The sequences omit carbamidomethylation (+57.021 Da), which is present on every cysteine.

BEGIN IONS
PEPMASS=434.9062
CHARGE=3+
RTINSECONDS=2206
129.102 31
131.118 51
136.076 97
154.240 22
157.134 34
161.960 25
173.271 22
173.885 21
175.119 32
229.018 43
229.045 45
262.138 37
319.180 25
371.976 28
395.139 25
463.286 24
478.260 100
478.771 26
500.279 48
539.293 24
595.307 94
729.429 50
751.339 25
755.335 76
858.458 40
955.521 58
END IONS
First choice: LAYPETKPEVR
Confidence: 99%
Also possible: none
Calculated monoisotopic mass: 1301.6980 Da
Error: -0.9 ppm
Explained intensity: 50%
Organism: Homo sapiens
Matched peaks:
136.08	imm Y
157.13	a2
175.12	y1
478.26	y8^2+
500.28	y4
595.31	y10^2+
729.43	y6
858.46	y7
955.52	y8

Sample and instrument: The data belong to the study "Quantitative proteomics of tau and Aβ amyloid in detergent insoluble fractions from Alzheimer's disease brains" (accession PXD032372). The sample was obtained from Homo sapiens. Conditions of this sample: material: frontal cortex; clinical group: Alzheimer's disease. Proteolytic enzyme: trypsin. MS instrument: Orbitrap Eclipse | fragmentation: HCD.